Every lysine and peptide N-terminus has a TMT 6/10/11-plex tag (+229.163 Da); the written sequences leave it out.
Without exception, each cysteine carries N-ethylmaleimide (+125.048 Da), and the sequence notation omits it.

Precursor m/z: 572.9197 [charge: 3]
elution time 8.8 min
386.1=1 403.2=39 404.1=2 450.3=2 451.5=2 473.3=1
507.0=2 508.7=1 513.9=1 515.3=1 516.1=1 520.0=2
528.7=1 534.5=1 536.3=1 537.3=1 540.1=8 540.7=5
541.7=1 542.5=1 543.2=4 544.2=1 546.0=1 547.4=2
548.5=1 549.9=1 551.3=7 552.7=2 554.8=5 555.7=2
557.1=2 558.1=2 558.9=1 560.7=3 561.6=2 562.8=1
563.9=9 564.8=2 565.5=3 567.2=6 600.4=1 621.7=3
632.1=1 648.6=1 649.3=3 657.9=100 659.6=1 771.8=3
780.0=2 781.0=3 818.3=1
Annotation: {"403.2": "y2", "543.2": "b7^2", "657.9": "b9^2", "771.8": "b10^2", "404.1": "y2 M+1"}
Peptide matches:
1) GNCNRGENDCR, 95%
Molecular formula: C63[13C]4H106N23[15N]O25S2
Monoisotopic mass: 1715.7307 Da
Intensity explained: 58%
Backbone bonds with an ion: 3 of 10
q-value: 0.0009
From protein: Muscleblind-like protein 1 (Mbnl1, Q9JKP5)
Location: 190-200
Organism: Mus musculus

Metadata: Sample: Mus musculus. The proteins underwent trypsin digestion. Which instrument and fragmentation? LTQ Orbitrap Velos and CID. Fragment tolerance: 0.5 m/z.